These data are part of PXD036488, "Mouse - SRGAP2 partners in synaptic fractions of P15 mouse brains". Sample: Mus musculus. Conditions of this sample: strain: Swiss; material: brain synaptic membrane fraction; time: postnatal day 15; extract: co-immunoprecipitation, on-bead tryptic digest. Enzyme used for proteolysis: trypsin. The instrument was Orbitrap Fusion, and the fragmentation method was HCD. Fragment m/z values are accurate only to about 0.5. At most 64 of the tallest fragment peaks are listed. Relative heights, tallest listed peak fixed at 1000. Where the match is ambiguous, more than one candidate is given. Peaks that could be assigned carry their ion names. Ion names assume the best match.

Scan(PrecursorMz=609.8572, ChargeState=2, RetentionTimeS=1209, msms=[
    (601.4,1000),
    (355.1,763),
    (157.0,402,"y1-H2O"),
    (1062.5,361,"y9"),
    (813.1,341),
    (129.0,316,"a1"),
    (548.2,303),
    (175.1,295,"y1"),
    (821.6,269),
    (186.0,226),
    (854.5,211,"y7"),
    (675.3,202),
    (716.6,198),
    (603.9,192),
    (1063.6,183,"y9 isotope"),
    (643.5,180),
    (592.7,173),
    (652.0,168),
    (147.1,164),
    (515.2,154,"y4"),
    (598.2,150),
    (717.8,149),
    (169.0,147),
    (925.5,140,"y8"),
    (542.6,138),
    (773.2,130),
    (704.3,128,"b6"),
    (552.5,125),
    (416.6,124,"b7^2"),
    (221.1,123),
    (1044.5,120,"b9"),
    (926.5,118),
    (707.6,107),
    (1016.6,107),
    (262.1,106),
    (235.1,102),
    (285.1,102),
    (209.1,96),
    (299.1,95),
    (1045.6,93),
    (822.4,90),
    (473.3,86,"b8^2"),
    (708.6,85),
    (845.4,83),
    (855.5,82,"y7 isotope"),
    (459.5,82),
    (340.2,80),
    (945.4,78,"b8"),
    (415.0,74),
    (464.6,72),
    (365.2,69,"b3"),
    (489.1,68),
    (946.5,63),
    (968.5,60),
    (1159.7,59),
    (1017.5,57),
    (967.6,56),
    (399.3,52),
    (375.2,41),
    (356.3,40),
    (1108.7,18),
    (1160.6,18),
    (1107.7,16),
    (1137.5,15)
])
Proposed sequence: RHAPLEQLVR (near certain)
Mods: none
Formula: C53H91N19O14
Monoisotopic mass: 1217.6993 Da
Error: +0.5 ppm
Matched intensity: 28%
From protein: Numb-like protein (Numbl, O08919)